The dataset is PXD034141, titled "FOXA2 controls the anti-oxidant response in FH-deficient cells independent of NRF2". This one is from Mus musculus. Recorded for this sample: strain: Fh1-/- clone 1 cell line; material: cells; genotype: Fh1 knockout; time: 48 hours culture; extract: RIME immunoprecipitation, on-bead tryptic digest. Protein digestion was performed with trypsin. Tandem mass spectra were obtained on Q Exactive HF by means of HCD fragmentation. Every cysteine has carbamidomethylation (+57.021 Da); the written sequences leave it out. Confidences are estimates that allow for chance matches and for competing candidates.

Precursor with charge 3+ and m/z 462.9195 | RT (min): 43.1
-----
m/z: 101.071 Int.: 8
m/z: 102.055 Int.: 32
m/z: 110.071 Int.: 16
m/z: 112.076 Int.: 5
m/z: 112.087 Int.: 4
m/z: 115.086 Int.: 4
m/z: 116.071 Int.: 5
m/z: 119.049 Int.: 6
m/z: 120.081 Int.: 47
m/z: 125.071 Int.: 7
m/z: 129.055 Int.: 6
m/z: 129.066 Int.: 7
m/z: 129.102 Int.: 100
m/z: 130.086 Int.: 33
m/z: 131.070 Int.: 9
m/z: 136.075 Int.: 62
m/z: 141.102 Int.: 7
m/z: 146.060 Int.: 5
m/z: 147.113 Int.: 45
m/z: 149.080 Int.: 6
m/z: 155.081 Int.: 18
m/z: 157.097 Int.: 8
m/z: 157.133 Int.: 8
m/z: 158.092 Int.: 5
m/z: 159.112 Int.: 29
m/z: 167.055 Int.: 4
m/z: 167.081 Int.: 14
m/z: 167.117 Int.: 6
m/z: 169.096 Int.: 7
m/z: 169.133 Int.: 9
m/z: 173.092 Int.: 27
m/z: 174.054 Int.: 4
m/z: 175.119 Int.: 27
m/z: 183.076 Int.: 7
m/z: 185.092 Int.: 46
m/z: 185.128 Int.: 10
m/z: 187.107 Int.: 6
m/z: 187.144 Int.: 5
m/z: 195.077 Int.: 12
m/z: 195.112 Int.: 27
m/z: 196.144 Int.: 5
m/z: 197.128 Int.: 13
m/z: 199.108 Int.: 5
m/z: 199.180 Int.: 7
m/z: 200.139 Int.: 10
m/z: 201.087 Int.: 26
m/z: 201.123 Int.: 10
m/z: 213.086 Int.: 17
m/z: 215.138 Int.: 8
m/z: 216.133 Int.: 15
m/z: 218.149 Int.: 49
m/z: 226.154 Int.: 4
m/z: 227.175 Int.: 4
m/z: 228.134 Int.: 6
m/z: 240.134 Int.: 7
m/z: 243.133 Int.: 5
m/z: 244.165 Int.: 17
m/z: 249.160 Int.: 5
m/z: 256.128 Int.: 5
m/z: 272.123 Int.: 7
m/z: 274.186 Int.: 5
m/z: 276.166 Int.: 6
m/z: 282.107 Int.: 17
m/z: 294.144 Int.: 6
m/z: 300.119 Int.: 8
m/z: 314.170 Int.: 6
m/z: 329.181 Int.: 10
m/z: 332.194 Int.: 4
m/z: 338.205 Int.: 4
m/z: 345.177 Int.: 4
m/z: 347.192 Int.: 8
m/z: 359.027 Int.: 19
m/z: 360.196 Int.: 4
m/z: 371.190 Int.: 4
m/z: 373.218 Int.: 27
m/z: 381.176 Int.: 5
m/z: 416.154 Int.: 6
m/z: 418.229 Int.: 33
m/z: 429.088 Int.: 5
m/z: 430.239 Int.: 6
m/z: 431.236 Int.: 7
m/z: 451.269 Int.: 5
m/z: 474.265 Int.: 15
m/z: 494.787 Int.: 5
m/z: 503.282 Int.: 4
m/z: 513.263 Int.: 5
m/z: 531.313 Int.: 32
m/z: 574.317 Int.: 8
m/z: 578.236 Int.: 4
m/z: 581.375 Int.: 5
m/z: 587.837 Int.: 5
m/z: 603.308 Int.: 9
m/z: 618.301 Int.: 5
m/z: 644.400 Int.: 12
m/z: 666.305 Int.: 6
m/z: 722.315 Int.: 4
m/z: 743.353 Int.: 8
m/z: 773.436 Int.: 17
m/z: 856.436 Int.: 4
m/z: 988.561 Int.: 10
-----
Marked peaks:
y1 +K	147.113
y2 +A	218.149
y3 +E	347.192
y4 +A	418.229
y5 +L	531.313
y6 +I	644.400
y7 +E	773.436
y8 2+ +K	451.269
y9 +S	988.561
y9 2+	494.787
y11 2+ +SV	587.837
b2 +DP	213.086
b3 +S	300.119
b7	743.353
b8 +I	856.436
y1-H2O	129.102
y1-NH3	130.086
y2-H2O	200.139
y2-NH3	201.123
y3-H2O	329.181
b2-H2O	195.077
b3-H2O	282.107
b4-H2O	381.176
a2	185.092
a3	272.123
internal LAE	314.170
internal SKE	345.177
internal PSVS	371.190
imm E	102.055
Ranking:
  DPSVSKEILAEAK (99%)
Modifications: none; Formula: C60H103N15O22; Calculated mass: 1385.7402 Da; Backbone bonds with an ion: 11 of 12; Protein's organism: Staphylococcus aureus; Neutral mass: 1385.737 Da; Specificity: one end was not made by the enzyme; Residues the ladder does not order: D1-P2